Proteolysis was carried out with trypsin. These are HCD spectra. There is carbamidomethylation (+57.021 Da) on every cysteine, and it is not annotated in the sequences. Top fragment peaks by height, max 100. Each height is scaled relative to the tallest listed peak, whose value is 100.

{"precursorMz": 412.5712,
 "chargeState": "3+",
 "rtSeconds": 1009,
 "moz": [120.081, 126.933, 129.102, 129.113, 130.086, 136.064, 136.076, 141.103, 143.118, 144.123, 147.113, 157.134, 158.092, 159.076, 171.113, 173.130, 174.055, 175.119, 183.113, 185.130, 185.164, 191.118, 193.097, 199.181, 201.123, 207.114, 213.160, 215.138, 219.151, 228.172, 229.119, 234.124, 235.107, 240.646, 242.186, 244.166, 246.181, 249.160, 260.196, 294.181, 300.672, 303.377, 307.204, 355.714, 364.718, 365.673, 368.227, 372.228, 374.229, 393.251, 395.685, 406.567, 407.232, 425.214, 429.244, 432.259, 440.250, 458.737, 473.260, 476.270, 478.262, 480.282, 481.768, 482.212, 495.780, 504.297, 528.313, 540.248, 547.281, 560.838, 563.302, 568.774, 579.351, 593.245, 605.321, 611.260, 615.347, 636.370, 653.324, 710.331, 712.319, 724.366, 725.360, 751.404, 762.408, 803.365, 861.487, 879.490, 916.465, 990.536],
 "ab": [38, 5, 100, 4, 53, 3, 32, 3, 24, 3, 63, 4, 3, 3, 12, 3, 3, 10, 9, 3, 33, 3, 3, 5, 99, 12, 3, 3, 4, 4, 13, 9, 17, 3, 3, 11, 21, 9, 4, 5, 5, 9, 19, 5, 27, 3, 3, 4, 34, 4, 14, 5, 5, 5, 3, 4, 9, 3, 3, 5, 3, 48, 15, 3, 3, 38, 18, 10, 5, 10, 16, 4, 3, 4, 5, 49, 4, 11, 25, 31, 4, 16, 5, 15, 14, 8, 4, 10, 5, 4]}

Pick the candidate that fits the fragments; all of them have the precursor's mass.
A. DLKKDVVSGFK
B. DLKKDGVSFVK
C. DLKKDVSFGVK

Result: B, DLKKDGVSFVK. The b and y ions that match come to 10 for A, 15 for B and 11 for C.

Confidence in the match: very high, 99%
Peak labels: [(120.081, "imm F"), (129.102, "y1-H2O+"), (130.086, "y1-NH3+"), (147.113, "y1+"), (201.123, "a2+"), (228.172, "y2-H2O+"), (229.119, "b2+"), (240.646, "y4++"), (246.181, "y2+"), (300.672, "b5++"), (374.229, "y10+++"), (393.251, "y3+"), (406.567, "p-H2O+++"), (429.244, "internal KKDG"), (440.250, "y8++"), (480.282, "y4+"), (495.780, "y9-NH3++"), (504.297, "y9++"), (560.838, "y10++"), (579.351, "y5+"), (636.370, "y6+"), (751.404, "y7+"), (861.487, "y8-H2O+"), (879.490, "y8+"), (990.536, "b9+")]